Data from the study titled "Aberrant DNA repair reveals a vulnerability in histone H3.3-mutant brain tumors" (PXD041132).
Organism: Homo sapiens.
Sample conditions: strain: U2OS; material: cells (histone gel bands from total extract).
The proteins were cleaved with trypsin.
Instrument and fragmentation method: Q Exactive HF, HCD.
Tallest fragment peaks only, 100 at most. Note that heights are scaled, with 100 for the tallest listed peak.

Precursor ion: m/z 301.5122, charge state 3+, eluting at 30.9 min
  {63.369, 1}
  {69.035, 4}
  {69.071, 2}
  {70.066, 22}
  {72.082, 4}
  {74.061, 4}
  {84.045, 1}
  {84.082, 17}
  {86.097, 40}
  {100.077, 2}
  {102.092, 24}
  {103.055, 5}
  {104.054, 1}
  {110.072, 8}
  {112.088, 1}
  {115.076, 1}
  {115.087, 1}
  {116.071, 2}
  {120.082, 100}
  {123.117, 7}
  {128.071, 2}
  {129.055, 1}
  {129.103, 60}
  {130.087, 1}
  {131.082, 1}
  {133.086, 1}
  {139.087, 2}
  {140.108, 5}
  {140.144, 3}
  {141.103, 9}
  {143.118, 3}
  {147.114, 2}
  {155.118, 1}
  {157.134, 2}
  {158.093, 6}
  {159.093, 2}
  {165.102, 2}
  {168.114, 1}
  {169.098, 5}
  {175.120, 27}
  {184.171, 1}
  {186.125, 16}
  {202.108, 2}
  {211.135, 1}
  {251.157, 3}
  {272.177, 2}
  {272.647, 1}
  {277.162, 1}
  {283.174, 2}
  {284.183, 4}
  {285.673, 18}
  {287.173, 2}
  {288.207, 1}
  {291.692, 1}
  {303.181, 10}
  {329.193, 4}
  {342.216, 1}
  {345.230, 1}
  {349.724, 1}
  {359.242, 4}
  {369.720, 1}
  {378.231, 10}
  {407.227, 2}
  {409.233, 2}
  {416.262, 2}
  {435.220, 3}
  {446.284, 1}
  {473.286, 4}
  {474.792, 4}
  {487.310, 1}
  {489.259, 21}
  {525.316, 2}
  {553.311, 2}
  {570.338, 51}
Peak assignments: 175.120 [y1 +R] | 359.242 [y2 +K(+56.03)] | 473.286 [y3 +N] | 570.338 [y4 +P] | 285.673 [y4^2+] | 349.724 [y5^2+ +K] | 378.231 [y6^2+ +G] | 272.647 [b5^2+] | 158.093 [y1-NH3] | 342.216 [y2-NH3] | 553.311 [y4-NH3] | 277.162 [y4-NH3^2+] | 369.720 [y6-NH3^2+] | 186.125 [int(GK)] | 70.066 [imm. P] | 84.082 [imm. K-NH3] | 112.088 [imm. R-NH3] | 120.082 [imm. F]
Putative peptide: FGKPNK(+56.03)R - 0.90
Mods: propionylation on K6 | Formula: C41H67N13O10 | Monoisotopic mass: 901.5134 Da | Error: +1.5 ppm | Intensity explained: 50% | Backbone bonds with an ion: 6 of 6 | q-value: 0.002 | Precursor neutral mass: 901.515 Da | Residues whose order the peaks leave open: none